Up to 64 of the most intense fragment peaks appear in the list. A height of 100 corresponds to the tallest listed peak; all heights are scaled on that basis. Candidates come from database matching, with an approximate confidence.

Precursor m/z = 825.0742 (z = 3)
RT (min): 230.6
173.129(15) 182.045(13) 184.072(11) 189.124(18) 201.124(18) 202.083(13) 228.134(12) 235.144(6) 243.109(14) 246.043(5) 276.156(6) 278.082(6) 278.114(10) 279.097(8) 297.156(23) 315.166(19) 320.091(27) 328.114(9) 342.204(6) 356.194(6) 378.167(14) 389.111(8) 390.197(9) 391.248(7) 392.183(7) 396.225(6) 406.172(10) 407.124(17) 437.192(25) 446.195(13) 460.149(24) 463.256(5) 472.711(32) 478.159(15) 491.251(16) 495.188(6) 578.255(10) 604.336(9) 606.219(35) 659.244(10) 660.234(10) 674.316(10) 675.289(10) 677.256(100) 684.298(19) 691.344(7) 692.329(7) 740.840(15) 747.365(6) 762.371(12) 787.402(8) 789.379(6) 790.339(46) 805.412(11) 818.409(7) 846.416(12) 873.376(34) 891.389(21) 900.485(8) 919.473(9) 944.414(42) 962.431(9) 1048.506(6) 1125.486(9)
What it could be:
1. (cam)-DM(ox)SAQALTAYNQLLDYVINSLG (confidence 90%)
Formula: C107H169N27O38S | Calculated monoisotopic mass: 2472.1843 Da | Explained intensity: 68% | Backbone bonds with an ion: 12 of 21 | Measured neutral mass: 2472.201 Da | Order not shown by the fragments: D1-M2, N11-I18, L21-G22
Annotation:
* 189.124 = y2
* 276.156 = y3
* 390.197 = y4
* 320.091 = b2
* 407.124 = b3
* 478.159 = b4
* 606.219 = b5
* 677.256 = b6
* 790.339 = b7
* 891.389 = b8
* 962.431 = b9
* 1125.486 = b10
* 389.111 = b3-H2O
* 460.149 = b4-H2O
* 659.244 = b6-H2O
* 660.234 = b6-NH3
* 873.376 = b8-H2O
* 944.414 = b9-H2O
* 173.129 = internal SL-CO
* 184.072 = internal NS-H2O
* 201.124 = internal SL
* 202.083 = internal NS
* 228.134 = internal IN
* 243.109 = internal NQ
* 278.114 = internal YN
* 279.097 = internal DY
* 297.156 = internal INS-H2O
* 315.166 = internal INS
* 342.204 = internal LLD
* 356.194 = internal NQL
* 378.167 = internal DYV
* 392.183 = internal LDY
* 406.172 = internal YNQ
* 491.251 = internal LDYV

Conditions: Sample details: organism: Synechococcus; treatment: cyanophage infection. The enzyme used for digestion was trypsin. Fragment spectra were generated by HCD and measured on Q Exactive.